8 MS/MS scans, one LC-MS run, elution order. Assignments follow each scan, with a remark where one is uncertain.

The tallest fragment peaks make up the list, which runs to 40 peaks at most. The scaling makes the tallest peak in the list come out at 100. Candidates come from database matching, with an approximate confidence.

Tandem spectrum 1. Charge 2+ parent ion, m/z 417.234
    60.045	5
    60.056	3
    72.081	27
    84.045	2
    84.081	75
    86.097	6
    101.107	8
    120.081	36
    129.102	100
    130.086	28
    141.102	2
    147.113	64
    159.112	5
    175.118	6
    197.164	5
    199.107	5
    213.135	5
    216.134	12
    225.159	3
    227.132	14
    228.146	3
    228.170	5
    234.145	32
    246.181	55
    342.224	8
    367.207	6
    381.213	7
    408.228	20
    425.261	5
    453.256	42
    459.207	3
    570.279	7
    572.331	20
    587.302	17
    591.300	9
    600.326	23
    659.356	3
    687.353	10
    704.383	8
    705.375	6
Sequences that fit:
#1 RAPQFSK | 0.70
Interpreted peaks:
  147.113 y_1 +K
  234.145 y_2 +S
  381.213 y_3 +F
  228.146 b_2 +RA
  453.256 b_4 +PQ
  227.132 b_4++
  600.326 b_5 +F
  687.353 b_6 +S
  129.102 y_1-H2O
  130.086 y_1-NH3
  216.134 y_2-H2O
  659.356 y_6-H2O
  425.261 a_4
  572.331 a_5
  408.228 p-H2O++
  60.045 immonium S
  84.045 immonium Q-NH3
  84.081 immonium K-NH3
  101.107 immonium K
  120.081 immonium F

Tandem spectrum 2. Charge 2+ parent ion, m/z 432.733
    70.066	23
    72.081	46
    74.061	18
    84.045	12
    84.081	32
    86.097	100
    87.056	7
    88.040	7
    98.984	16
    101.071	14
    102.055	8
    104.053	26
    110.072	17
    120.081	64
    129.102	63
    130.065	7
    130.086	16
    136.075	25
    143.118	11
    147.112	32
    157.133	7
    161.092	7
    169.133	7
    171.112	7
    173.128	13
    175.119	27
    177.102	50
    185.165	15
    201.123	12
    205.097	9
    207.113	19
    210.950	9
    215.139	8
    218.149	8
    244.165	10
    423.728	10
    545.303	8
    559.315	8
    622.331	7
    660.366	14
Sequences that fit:
#1 GFTNINAK | 0.70
Interpreted peaks:
  147.112 y_1 +K
  218.149 y_2 +A
  559.315 y_5 +NIN
  660.366 y_6 +T
  205.097 b_2 +GF
  129.102 y_1-H2O
  130.086 y_1-NH3
  201.123 y_2-NH3
  177.102 a_2
  423.728 p-H2O++
  74.061 immonium T
  84.081 immonium K-NH3
  86.097 immonium L/I
  87.056 immonium N
  120.081 immonium F

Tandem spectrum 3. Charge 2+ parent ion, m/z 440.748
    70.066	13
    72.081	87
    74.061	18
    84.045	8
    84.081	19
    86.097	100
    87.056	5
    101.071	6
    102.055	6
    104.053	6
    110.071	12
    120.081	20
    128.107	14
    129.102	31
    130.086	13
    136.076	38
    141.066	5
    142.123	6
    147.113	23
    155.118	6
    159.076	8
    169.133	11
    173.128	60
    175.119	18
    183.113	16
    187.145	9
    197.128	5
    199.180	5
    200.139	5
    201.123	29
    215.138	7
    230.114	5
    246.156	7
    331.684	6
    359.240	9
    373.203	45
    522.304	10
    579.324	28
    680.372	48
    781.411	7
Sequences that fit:
#1 VTTGYLAR | 0.99
Modifications: none
Cleavages seen: 6 of 7
Order not fixed by the main ion series: V1-T2
Interpreted peaks:
  175.119 y_1 +R
  246.156 y_2 +A
  359.240 y_3 +L
  522.304 y_4 +Y
  579.324 y_5 +G
  680.372 y_6 +T
  201.123 b_2 +VT
  331.684 y_6-H2O++
  183.113 b_2-H2O
  173.128 a_2
  141.066 int(TG-H2O)
  159.076 int(TG)
  72.081 immonium V
  74.061 immonium T
  86.097 immonium L/I
  136.076 immonium Y

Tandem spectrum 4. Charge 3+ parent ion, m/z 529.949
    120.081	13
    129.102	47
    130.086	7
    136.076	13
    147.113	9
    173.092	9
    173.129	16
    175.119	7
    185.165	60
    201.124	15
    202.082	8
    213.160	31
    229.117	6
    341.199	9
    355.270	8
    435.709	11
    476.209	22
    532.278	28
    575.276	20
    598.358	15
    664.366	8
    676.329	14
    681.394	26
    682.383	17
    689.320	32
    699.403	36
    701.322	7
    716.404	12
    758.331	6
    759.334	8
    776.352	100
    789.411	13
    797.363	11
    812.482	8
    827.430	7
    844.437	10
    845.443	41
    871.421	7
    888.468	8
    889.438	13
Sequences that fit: unidentified

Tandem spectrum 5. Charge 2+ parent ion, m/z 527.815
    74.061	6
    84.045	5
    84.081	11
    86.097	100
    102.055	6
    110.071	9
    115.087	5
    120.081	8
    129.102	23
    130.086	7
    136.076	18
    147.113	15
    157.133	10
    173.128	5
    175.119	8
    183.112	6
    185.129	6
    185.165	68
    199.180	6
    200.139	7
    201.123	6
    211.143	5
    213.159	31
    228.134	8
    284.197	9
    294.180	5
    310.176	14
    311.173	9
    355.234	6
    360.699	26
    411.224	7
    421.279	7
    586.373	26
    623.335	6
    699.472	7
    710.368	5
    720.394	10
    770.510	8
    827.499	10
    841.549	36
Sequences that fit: unassigned
A peptide near this m/z would explain some peaks: LVAALPTIKK, charge 2, m/z 527.36; its peaks: y_1 147.113, b_2 213.159, b_3 284.197, b_4 355.234, y_6 699.472, y_7 770.510, y_8 841.549

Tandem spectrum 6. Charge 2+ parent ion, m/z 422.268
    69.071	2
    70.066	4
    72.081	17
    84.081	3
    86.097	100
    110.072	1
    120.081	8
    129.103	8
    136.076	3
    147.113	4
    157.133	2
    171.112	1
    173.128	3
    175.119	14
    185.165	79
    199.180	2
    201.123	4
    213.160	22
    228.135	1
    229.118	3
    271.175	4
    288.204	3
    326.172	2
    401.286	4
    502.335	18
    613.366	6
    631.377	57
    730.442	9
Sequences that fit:
#1 IVETILR | 0.95
Modifications: none
Cleavages seen: 6 of 6
Order not fixed by the main ion series: none
Interpreted peaks:
  175.119 y_1 +R
  288.204 y_2 +L
  401.286 y_3 +I
  502.335 y_4 +T
  631.377 y_5 +E
  730.442 y_6 +V
  213.160 b_2 +IV
  271.175 y_2-NH3
  613.366 y_5-H2O
  185.165 a_2
  201.123 int(VE-CO)
  229.118 int(VE)
  72.081 immonium V
  86.097 immonium L/I

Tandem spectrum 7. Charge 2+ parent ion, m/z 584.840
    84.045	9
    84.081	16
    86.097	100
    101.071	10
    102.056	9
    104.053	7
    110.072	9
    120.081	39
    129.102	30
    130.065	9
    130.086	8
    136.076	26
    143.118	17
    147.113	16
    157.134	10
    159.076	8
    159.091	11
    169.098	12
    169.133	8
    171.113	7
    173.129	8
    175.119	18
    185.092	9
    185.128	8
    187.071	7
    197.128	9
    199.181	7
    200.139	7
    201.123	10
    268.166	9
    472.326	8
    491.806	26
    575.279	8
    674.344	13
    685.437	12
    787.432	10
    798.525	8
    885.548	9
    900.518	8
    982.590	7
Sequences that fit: no peptide assigned

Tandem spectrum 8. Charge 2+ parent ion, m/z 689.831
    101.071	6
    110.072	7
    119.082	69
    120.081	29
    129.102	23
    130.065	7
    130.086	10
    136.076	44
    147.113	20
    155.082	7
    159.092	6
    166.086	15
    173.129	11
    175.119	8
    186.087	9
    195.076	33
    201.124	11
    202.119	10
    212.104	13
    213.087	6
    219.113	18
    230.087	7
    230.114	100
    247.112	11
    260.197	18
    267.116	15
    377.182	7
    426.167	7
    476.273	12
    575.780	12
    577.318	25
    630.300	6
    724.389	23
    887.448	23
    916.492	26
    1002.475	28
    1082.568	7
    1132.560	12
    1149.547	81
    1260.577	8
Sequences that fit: unidentified

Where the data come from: Proteins were cut into peptides with trypsin.